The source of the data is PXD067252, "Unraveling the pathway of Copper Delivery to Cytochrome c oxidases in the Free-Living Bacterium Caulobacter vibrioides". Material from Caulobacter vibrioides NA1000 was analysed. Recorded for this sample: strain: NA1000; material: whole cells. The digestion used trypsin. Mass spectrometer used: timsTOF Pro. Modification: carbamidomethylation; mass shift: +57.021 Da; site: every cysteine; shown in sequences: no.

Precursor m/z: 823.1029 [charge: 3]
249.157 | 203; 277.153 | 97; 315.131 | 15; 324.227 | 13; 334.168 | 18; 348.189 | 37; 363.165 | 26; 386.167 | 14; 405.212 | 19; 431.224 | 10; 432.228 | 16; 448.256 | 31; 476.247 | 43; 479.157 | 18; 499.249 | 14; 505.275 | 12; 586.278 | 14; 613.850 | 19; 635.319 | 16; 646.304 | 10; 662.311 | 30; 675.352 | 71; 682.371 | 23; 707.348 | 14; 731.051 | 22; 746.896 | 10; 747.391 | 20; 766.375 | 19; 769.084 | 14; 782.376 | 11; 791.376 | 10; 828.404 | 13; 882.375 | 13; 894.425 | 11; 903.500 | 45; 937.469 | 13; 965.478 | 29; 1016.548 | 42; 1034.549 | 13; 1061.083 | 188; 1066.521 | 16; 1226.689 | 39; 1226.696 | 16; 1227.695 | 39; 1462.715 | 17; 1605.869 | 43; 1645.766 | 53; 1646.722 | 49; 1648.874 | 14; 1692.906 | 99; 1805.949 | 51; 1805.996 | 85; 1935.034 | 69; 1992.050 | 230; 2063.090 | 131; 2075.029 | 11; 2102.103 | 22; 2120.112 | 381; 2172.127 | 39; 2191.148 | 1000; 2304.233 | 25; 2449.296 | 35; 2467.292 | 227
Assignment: YIAGAGEISLEHPILLDHYLSR - almost certain
Chemical formula: C113H175N29O33 | Calculated monoisotopic mass: 2466.2907 Da | Precursor error: -1.6 ppm | Matched intensity: 79% | Bonds covered: 14 of 21 | Precursor neutral mass: 2466.287 Da
Annotation:
249.157 | 203 <a2>; 277.153 | 97 <b2>; 315.131 | 15 <internal GAGE>; 324.227 | 13 <internal PIL>; 334.168 | 18 <?>; 348.189 | 37 <b3>; 363.165 | 26 <?>; 386.167 | 14 <?>; 405.212 | 19 <b4>; 431.224 | 10 <?>; 432.228 | 16 <?>; 448.256 | 31 <a5>; 476.247 | 43 <b5>; 479.157 | 18 <?>; 499.249 | 14 <?>; 505.275 | 12 <?>; 586.278 | 14 <?>; 613.850 | 19 <y10²⁺>; 635.319 | 16 <?>; 646.304 | 10 <?>; 662.311 | 30 <b7>; 675.352 | 71 <y5>; 682.371 | 23 <y11²⁺>; 707.348 | 14 <?>; 731.051 | 22 <y20³⁺>; 746.896 | 10 <y12²⁺>; 747.391 | 20 <?>; 766.375 | 19 <?>; 769.084 | 14 <?>; 782.376 | 11 <?>; 791.376 | 10 <?>; 828.404 | 13 <?>; 882.375 | 13 <?>; 894.425 | 11 <?>; 903.500 | 45 <y15²⁺>; 937.469 | 13 <?>; 965.478 | 29 <?>; 1016.548 | 42 <y8>; 1034.549 | 13 <?>; 1061.083 | 188 <?>; 1066.521 | 16 <?>; 1226.689 | 39 <y10>; 1226.696 | 16 <?>; 1227.695 | 39 <y10+i>; 1462.715 | 17 <?>; 1605.869 | 43 <y13>; 1645.766 | 53 <?>; 1646.722 | 49 <?>; 1648.874 | 14 <?>; 1692.906 | 99 <y14>; 1805.949 | 51 <?>; 1805.996 | 85 <y15>; 1935.034 | 69 <y16>; 1992.050 | 230 <y17>; 2063.090 | 131 <y18>; 2075.029 | 11 <b19-H2O>; 2102.103 | 22 <y19-H2O>; 2120.112 | 381 <y19>; 2172.127 | 39 <?>; 2191.148 | 1000 <y20>; 2304.233 | 25 <y21>; 2449.296 | 35 <?>; 2467.292 | 227 <p>